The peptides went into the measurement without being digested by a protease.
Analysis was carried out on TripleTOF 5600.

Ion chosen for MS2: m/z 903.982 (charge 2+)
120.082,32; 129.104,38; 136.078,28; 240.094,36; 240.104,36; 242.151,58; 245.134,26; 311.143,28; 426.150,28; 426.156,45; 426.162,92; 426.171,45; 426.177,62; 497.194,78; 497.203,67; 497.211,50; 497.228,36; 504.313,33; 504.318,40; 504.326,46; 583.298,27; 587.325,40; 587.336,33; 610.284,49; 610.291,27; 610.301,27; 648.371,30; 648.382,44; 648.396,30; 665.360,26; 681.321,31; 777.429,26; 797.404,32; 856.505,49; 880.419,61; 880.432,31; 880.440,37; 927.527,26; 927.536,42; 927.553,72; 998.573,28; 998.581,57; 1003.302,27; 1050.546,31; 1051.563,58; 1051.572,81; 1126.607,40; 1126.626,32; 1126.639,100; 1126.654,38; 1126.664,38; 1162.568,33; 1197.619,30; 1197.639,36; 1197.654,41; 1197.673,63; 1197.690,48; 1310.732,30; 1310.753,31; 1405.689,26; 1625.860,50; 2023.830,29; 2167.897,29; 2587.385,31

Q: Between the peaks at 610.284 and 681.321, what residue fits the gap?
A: Peak-to-peak difference 71.037; matches alanine (A), residue mass 71.037.

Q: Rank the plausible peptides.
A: (pyro)-QQADALAQAAGLVNAGRIG - 99%

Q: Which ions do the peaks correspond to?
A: 1126.639 = y12, 426.162 = b4, 497.203 = b5, 1197.673 = y13, 880.419 = b9, 242.151 = AGL internal, 856.505 = y9, 610.284 = b6, 927.536 = y10, 587.325 = y6, 240.094 = b2, 1310.753 = y14, 681.321 = b7, 998.573 = y11, 1405.689 = b15

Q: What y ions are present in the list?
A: y6, y9, y10, y11, y12, y13 and y14.

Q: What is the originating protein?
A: Proprotein convertase subtilisin/kexin type 7 (PCSK7, Q16549), residues 72 to 90.

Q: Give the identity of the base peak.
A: The signal at m/z 1126.639 is annotated y12: the last 12 residues (QAAGLVNAGRIG), charge 1+.

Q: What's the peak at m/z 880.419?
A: For m/z 880.419, the assignment is b9: the first 9 residues (QQADALAQA), charge 1+.